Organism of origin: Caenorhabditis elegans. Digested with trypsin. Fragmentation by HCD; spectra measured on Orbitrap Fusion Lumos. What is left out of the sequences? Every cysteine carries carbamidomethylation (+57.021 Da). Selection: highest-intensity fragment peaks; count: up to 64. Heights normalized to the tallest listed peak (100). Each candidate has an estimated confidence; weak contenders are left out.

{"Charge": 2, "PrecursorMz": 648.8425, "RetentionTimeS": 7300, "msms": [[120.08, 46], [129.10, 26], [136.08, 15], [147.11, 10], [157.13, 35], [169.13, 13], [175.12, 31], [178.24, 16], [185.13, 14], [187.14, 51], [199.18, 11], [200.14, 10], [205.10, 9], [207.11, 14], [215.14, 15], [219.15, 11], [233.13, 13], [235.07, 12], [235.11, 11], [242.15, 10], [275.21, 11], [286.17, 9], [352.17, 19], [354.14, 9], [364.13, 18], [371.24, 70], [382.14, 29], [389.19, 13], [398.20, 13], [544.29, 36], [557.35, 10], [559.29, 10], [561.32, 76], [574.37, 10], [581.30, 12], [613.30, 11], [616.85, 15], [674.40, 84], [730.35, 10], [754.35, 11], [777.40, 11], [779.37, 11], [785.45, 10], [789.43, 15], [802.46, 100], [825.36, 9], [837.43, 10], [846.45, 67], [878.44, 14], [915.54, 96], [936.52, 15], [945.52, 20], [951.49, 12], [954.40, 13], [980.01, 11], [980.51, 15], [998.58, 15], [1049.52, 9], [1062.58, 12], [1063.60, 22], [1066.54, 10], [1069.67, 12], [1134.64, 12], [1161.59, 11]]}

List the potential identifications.
#1 FSM(ox)LQIW(kyn)PVR [probable, 90%]

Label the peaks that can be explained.
immonium F 120.08
y1 175.12
a2 207.11
internal SM(ox) 235.07
b2 235.11
internal LQ 242.15
b3-H2O 364.13
y3 371.24
b3 382.14
internal M(ox)LQ 389.19
y4-NH3 544.29
b5-CH4SO 559.29
y4 561.32
p-CH4SO^2 616.85
y5 674.40
y6 802.46
y7 915.54
y8-CH4SO 998.58
y8 1062.58